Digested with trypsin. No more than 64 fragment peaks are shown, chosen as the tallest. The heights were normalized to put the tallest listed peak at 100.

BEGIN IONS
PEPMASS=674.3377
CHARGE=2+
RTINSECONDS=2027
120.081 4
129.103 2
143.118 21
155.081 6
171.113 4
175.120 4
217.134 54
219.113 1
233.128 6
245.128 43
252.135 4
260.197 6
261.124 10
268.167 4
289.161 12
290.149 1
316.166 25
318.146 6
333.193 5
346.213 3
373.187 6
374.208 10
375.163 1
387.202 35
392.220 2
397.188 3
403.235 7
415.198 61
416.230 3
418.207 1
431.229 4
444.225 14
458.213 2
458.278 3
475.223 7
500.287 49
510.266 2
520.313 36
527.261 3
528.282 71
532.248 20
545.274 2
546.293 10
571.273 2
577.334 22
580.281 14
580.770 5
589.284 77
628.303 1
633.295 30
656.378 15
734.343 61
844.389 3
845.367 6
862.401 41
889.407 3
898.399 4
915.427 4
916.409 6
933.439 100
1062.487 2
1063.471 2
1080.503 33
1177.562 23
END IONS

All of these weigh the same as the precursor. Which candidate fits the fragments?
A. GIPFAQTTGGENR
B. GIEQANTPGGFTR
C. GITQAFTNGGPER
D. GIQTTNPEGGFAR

It is A, GIPFAQTTGGENR.

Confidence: 0.99
Ion assignments: 120.081 [immonium F]; 143.118 [a(2)]; 171.113 [b(2)]; 175.120 [y(1)]; 217.134 [PF-CO internal]; 219.113 [FA internal]; 245.128 [PF internal]; 268.167 [b(3)]; 289.161 [y(2)]; 316.166 [PFA internal]; 418.207 [y(3)]; 444.225 [PFAQ internal]; 458.213 [y(9)-H2O++]; 475.223 [y(4)]; 532.248 [y(5)]; 545.274 [PFAQT internal]; 580.281 [y(11)-H2O++]; 580.770 [y(11)-NH3++]; 589.284 [y(11)++]; 633.295 [y(6)]; 734.343 [y(7)]; 844.389 [y(8)-H2O]; 845.367 [y(8)-NH3]; 862.401 [y(8)]; 915.427 [y(9)-H2O]; 916.409 [y(9)-NH3]; 933.439 [y(9)]; 1080.503 [y(10)]; 1177.562 [y(11)]